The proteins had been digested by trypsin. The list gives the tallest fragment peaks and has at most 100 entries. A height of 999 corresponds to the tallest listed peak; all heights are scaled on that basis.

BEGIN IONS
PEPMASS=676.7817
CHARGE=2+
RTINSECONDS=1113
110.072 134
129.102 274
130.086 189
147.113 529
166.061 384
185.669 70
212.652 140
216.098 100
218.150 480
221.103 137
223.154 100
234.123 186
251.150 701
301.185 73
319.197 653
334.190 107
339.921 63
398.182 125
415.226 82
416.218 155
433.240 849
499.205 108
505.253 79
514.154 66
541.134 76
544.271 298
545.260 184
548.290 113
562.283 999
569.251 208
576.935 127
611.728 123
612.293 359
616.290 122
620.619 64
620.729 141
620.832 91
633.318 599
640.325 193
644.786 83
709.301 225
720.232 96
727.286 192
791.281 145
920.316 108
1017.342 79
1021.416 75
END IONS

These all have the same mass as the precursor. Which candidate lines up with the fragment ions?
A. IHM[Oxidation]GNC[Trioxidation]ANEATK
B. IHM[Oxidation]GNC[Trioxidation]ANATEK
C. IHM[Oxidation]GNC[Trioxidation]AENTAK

C

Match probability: 0.90
What each peak is:
immonium H 110.07
y1-H2O 129.10
y1-NH3 130.09
y1 147.11
int(NT) 216.10
y2 218.15
a2 223.15
b2 251.15
y3-H2O 301.19
y3 319.20
b3-CH4SO 334.19
b3 398.18
y4-H2O 415.23
y4-NH3 416.22
y4 433.24
b5-CH4SO 505.25
y5-H2O 544.27
y5-NH3 545.26
y5 562.28
b5 569.25
y11-NH3²⁺ 611.73
y6-NH3 616.29
y6 633.32
prec-CH4SO²⁺ 644.79
b7-CH4SO 727.29
b7 791.28
b8 920.32
b9-NH3 1017.34